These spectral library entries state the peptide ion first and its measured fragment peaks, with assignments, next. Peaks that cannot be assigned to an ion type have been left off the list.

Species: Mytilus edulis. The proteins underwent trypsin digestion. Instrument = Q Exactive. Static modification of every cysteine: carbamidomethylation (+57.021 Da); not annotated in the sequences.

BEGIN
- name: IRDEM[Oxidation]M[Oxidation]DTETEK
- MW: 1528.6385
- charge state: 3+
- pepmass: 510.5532
129.102 : 10000 <y1-H2O>
130.086 : 5420 <y1-NH3>
147.113 : 7104 <y1>
189.087 : 1328 <internal DT-CO>
199.071 : 1180 <internal DT-H2O>
213.087 : 1310 <internal TE-H2O>
217.082 : 1398 <internal DT>
231.098 : 1447 <internal TE>
253.166 : 2520 <b2-NH3>
258.145 : 2681 <y2-H2O>
270.192 : 1162 <b2>
276.152 : 3118 <y2>
331.152 : 2576 <b5²⁺>
377.203 : 4575 <y3>
385.220 : 3462 <b3>
486.267 : 2615 <a4>
488.233 : 1907 <y4-H2O>
506.245 : 2435 <y4>
514.262 : 8691 <b4>
597.302 : 2058 <b5-CH4SO>
607.293 : 4990 <y5>
661.298 : 4495 <b5>
704.312 : 1370 <y6-H2O>
722.320 : 4146 <y6>
END
Estimated probability: 99%

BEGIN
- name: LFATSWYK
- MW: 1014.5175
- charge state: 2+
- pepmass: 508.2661
74.060 : 311 <immonium T>
84.081 : 1186 <immonium K-NH3>
86.096 : 10000 <immonium L/I>
120.080 : 8330 <immonium F>
129.102 : 1148 <y1-H2O>
130.086 : 488 <y1-NH3>
136.075 : 997 <immonium Y>
147.112 : 854 <y1>
159.091 : 1714 <immonium W>
173.091 : 150 <internal AT>
191.117 : 458 <internal FA-CO>
219.112 : 270 <internal FA>
233.164 : 4241 <a2>
246.123 : 332 <internal SW-CO>
261.158 : 1013 <b2>
274.117 : 441 <internal SW>
292.163 : 257 <y2-H2O>
310.174 : 1779 <y2>
357.154 : 394 <internal TSW-H2O>
375.163 : 140 <internal TSW>
496.253 : 809 <y3>
583.287 : 627 <y4>
684.332 : 760 <y5>
737.365 : 469 <y6-H2O>
755.369 : 2737 <y6>
902.432 : 811 <y7>
END
Estimated probability: 99%

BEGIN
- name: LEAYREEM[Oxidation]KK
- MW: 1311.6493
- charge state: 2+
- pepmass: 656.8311
102.055 : 731 <immonium E>
129.102 : 5967 <y1-H2O>
130.086 : 2163 <y1-NH3>
136.076 : 371 <immonium Y>
147.113 : 3247 <y1>
215.139 : 3730 <a2>
243.134 : 3005 <b2>
275.208 : 1124 <y2>
314.170 : 986 <b3>
358.244 : 569 <y3-CH4SO>
422.243 : 409 <y3>
503.771 : 870 <y8-CH4SO²⁺>
535.766 : 1105 <y8²⁺>
616.331 : 928 <y5-CH4SO>
624.833 : 10000 <parent-CH4SO²⁺>
633.334 : 569 <b5>
647.825 : 993 <parent-H2O²⁺>
648.322 : 1100 <parent-NH3²⁺>
762.378 : 585 <b6>
863.426 : 1371 <a7>
891.421 : 3198 <b7>
974.456 : 1425 <b8-CH4SO>
1006.534 : 1181 <y8-CH4SO>
1038.459 : 1572 <b8>
1070.530 : 1117 <y8>
1102.551 : 3037 <b9-CH4SO>
1135.571 : 593 <y9-CH4SO>
1166.548 : 1128 <b9>
END
Estimated probability: 99%

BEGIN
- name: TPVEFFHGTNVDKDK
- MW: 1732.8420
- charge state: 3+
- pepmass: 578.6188
120.080 : 5781 <immonium F>
129.102 : 10000 <y1-H2O>
130.085 : 2556 <y1-NH3>
147.112 : 3899 <y1>
171.112 : 2773 <a2>
199.107 : 1948 <b2>
244.128 : 1104 <y2-H2O>
262.139 : 1122 <y2>
326.171 : 2042 <internal PVE>
390.232 : 1086 <y3>
505.260 : 1201 <y4>
507.255 : 995 <y9²⁺>
544.935 : 1917 <y14³⁺>
654.310 : 998 <y11²⁺>
709.826 : 2206 <y12-H2O²⁺>
710.336 : 2815 <y12-NH3²⁺>
718.839 : 2615 <y12²⁺>
719.346 : 2808 <y12²⁺ M+1>
768.372 : 2871 <y13²⁺>
876.434 : 4392 <y8>
1013.495 : 2223 <y9>
END
Estimated probability: 99%

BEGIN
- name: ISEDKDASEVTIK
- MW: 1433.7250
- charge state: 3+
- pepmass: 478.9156
102.055 : 1387 <immonium E>
129.102 : 10000 <y1-H2O>
130.086 : 3982 <y1-NH3>
147.112 : 6831 <y1>
173.128 : 1855 <a2>
183.112 : 765 <b2-H2O>
201.123 : 1525 <b2>
260.197 : 1744 <y2>
332.108 : 416 <internal SED>
361.244 : 1534 <y3>
460.309 : 1077 <y4>
495.774 : 749 <y9²⁺>
553.289 : 1063 <y10²⁺>
589.352 : 389 <y5>
608.804 : 981 <y11-H2O²⁺>
609.288 : 413 <y11-NH3²⁺>
661.328 : 2078 <y12²⁺>
676.381 : 1582 <y6>
747.428 : 1968 <y7>
862.464 : 2744 <y8>
1105.557 : 900 <y10>
END
Estimated probability: 99%